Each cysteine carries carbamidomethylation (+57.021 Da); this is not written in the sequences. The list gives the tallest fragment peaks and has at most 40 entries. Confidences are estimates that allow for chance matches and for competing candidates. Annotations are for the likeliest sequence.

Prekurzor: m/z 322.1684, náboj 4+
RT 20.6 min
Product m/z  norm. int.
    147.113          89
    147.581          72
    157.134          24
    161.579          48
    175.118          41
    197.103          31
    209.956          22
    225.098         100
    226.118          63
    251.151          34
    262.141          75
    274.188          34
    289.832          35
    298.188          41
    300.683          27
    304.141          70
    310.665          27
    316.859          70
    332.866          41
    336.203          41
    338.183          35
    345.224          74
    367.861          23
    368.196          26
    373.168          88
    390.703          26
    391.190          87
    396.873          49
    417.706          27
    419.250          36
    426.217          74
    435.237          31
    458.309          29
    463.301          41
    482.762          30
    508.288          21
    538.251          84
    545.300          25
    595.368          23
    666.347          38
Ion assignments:
int(SH) 225.098
y1 147.113
y3-H2O 373.168
y3 391.190
y4 538.251
y2 262.141
y7++ 426.217
b3-H2O 304.141
y10+++ 396.873
b3++ 161.579
y5 666.347
int(SHL) 338.183
int(HL) 251.151
int(SH-CO) 197.103
b4 435.237
y8++ 482.762
b6++ 310.665
y7-NH3++ 417.706
y9+++ 13C 368.196
y6++ 390.703
y9+++ 367.861
Best candidate: PSHLANKFEDK
Match confidence: near certain
Other possibilities: nothing close
Mods: none | Elemental formula: C57H88N16O18 | Calculated mass: 1284.6463 Da | Precursor error: -1.4 ppm | Intensity explained: 59% | Bonds covered: 10 of 10 | Neutral mass: 1284.644 Da | Residues whose order the peaks leave open: none

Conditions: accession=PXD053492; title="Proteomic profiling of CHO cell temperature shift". The sample was sourced from Cricetulus griseus. Sample conditions: strain: CHO-K1 (monoclonal antibody producing); material: cells; medium: SFM-II; treatment: temperature shift to 31 °C. Digestion: trypsin. Recorded with HCD fragmentation (instrument: Orbitrap Eclipse).